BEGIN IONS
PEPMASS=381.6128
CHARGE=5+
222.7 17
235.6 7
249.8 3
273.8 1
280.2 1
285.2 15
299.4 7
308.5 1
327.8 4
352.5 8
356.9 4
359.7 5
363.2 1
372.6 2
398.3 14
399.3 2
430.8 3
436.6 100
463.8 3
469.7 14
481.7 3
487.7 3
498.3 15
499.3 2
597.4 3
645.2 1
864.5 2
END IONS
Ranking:
#1 IREVVDGYKVEGDLRR | very likely, 90%
Calculated monoisotopic mass: 1903.0276 Da
Precursor mass error: +0.0 ppm
Intensity explained: 75%
Cleavages seen: 4 of 15
Protein: Small ribosomal subunit protein uS13 (rpsM, A6QJ68)
Protein's organism: Staphylococcus aureus
Neutral mass: 1903.028 Da
Peak identities: [(222.7, "y3++"), (249.8, "b4++"), (299.4, "b5++"), (356.9, "b6++"), (398.3, "y10+++"), (436.6, "y11+++"), (469.7, "y12+++"), (487.7, "b13+++"), (498.3, "b4"), (499.3, "b4 M+1"), (597.4, "b5")]

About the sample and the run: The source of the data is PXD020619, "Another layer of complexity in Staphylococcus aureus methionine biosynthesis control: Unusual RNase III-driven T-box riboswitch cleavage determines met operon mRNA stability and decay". Origin (species): Staphylococcus aureus subsp. aureus str. Newman. Experimental condition: strain: Newman; material: cells; medium: chemically defined medium without methionine; treatment: methionine addition after methionine deprivation; dose: 10 mM methionine. The enzyme used for digestion was trypsin. MS2 resolution: low (0.5 m/z tolerance).